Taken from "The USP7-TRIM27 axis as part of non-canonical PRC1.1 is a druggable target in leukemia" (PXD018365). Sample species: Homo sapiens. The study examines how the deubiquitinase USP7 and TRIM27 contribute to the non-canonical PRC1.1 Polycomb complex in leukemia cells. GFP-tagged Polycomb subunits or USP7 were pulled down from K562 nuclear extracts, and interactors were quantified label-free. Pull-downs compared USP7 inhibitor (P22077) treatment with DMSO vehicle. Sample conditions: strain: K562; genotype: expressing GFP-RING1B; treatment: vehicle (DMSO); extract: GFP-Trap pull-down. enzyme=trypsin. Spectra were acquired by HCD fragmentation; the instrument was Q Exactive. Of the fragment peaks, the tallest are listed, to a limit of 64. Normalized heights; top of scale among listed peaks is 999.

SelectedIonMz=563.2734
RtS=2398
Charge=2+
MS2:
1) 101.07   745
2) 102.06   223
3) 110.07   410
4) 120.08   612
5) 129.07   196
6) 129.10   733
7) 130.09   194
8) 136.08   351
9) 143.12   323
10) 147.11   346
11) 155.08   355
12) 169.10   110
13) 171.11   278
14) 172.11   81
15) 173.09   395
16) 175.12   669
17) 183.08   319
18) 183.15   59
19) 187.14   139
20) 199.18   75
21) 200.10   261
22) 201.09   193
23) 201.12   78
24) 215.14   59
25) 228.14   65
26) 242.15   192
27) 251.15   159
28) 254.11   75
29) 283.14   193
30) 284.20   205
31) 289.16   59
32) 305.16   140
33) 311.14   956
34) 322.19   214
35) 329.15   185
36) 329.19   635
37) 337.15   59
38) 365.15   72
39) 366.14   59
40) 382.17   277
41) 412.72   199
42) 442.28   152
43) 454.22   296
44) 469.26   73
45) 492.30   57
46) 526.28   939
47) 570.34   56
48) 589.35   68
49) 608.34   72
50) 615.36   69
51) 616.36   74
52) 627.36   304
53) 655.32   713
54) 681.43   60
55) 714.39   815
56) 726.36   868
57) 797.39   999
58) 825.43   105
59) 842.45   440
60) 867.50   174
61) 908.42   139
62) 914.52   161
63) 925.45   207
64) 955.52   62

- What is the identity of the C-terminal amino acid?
  Residue: arginine (R).

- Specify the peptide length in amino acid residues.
  It has 10 residues.

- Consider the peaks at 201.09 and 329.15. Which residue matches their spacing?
  It works out to 128.06, which fits glutamine (Q) (residue mass 128.06).

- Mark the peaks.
  101.07 (Q immonium), 102.06 (a1), 120.08 (F immonium), 172.11 (AQ-CO internal), 173.09 (a2), 175.12 (y1), 183.08 (b2-H2O), 200.10 (AQ internal), 201.09 (b2), 305.16 (y2-NH3), 311.14 (b3-H2O), 322.19 (y2), 329.15 (b3), 382.17 (b4-H2O), 454.22 (y8-H2O(2+)), 469.26 (y3), 526.28 (y4), 655.32 (y5), 726.36 (y6), 797.39 (y7), 908.42 (y8-NH3), 925.45 (y8)

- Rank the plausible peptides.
  EAQAAEGFFR
Chance of being right: 0.99
Alternatives: none

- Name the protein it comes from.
  Chromobox protein homolog 7 (CBX7, O95931), residues 236 to 245.